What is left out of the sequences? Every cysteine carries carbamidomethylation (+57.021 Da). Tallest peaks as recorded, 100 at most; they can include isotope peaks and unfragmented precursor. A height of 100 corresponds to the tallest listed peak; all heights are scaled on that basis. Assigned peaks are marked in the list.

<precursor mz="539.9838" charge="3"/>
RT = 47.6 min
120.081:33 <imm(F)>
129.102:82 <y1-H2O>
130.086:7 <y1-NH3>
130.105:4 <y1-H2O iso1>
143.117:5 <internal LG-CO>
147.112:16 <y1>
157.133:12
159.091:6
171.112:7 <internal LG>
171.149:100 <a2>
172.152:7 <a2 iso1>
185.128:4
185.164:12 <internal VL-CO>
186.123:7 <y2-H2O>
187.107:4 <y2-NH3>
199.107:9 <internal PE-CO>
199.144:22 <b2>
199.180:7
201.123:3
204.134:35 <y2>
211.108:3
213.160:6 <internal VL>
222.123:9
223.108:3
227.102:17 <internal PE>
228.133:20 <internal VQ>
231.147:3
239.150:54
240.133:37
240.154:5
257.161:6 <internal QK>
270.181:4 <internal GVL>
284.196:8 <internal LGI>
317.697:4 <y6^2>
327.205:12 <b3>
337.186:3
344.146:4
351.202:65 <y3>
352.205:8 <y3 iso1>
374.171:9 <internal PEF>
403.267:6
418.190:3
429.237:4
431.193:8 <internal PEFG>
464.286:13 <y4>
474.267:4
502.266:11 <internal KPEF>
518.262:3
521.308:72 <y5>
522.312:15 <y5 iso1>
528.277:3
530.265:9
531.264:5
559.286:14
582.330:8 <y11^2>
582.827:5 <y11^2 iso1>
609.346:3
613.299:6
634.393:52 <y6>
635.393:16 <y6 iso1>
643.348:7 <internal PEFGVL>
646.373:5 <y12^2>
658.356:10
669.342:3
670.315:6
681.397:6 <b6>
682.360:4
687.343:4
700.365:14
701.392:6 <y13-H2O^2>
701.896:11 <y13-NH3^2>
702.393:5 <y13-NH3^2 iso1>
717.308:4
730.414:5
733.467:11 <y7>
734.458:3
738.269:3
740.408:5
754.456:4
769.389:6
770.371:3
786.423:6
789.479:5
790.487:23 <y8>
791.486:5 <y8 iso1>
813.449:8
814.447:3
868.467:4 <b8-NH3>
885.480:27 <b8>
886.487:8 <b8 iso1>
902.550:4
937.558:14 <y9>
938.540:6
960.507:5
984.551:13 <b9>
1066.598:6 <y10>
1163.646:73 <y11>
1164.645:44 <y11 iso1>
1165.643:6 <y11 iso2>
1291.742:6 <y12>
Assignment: VVQKPEFGVLGIFGK
Probability correct: 99%
Modified residues: none | Monoisotopic mass: 1616.9290 Da | Precursor mass error: +0.3 ppm | Matched intensity: 75% | Backbone bonds with an ion: 13 of 14 | From protein: RNA-binding protein KhpB (khpB, E6MIM2) | Stretches of unproven order: none

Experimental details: The study's record names Anaerostipes caccae and Pseudoramibacter alactolyticus. Mid-exponential cell pellets lysed by bead beating in deoxycholate/B-PER, TCA precipitation, reduction/alkylation, trypsin digestion, C18 tip cleanup; label-free nanoLC-MS/MS on Q Exactive, C18, positive mode, Top10 DDA. Sample conditions: material: cells; time: mid-exponential phase. The sample was digested using trypsin. The spectra come from Q Exactive, and fragmentation was by HCD.